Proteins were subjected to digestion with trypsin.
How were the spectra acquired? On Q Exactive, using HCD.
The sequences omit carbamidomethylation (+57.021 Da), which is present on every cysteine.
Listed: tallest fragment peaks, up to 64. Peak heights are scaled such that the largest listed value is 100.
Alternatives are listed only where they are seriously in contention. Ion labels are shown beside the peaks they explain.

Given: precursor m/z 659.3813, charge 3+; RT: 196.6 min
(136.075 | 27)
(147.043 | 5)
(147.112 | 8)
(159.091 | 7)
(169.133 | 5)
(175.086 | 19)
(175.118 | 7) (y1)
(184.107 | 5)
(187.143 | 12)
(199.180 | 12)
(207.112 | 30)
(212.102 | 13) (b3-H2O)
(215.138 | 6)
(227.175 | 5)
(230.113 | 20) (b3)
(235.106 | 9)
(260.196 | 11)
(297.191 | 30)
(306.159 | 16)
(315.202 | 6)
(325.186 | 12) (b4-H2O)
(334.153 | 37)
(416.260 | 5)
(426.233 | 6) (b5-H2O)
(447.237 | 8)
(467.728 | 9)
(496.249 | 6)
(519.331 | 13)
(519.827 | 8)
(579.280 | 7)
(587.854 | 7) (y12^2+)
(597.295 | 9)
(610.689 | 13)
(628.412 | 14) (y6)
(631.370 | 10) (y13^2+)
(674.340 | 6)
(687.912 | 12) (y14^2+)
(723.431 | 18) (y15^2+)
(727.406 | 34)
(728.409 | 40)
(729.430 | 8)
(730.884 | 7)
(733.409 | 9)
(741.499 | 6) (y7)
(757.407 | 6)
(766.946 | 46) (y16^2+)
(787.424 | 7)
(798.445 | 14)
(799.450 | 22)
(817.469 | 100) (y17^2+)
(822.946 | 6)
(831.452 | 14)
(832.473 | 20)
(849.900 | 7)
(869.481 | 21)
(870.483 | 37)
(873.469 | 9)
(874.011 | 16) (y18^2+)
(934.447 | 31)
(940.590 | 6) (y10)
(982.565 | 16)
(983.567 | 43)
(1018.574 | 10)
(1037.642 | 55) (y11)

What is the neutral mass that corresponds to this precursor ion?
With 1.00728 as the proton mass, (m/z − 1.00728) × 3 = 1975.122 Da.

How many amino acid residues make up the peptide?
The peptide has 21 residues.

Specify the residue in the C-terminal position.
R (arginine).

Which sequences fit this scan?
AGTITSALSHPGAALGLALVR
Match probability: 0.99

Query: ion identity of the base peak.
m/z 817.469 is y17^2+: the last 17 residues (TSALSHPGAALGLALVR), charge 2+.

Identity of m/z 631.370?
The peak at m/z 631.370 is y13^2+: the last 13 residues (SHPGAALGLALVR), charge 2+.

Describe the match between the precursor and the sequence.
The error is +0.3 ppm, given a calculated m/z of 659.3811.

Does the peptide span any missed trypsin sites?
Zero missed sites.